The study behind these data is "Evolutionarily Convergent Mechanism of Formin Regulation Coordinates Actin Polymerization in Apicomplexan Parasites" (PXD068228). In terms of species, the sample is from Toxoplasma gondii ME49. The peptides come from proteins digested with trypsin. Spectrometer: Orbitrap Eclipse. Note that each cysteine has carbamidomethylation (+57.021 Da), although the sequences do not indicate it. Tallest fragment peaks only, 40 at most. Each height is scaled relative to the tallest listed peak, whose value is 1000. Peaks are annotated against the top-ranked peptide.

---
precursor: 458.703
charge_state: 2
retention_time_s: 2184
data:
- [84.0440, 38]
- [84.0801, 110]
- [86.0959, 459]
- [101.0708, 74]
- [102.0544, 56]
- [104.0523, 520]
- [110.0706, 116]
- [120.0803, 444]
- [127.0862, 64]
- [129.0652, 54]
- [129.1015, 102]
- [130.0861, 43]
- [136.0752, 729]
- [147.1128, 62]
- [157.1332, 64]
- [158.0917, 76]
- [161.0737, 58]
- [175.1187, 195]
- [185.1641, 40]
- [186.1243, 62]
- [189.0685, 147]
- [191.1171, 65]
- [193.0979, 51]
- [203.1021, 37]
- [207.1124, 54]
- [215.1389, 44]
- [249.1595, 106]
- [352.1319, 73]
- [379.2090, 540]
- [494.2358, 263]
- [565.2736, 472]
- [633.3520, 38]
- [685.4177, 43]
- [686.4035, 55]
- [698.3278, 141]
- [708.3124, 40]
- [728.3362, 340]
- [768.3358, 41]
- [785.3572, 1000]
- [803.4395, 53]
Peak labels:
175.12	y1 +R
379.21	y3 +GF
494.24	y4 +D
565.27	y5 +A
728.34	y6 +Y
785.36	y7 +G
189.07	b2 +MG
352.13	b3 +Y
158.09	y1-17
768.34	y7-17
161.07	a2
104.05	immonium M
120.08	immonium F
136.08	immonium Y
Rank 1: MGYADGFR (confidence 0.99)
Chemical formula: C40H57N11O12S | Theoretical neutral mass: 915.3909 Da | Protein match: Small GTP-binding protein sar1, putative (TGME49_215060, A0A125YHR0) | Protein positions: 178-185 | Protein's organism: Toxoplasma gondii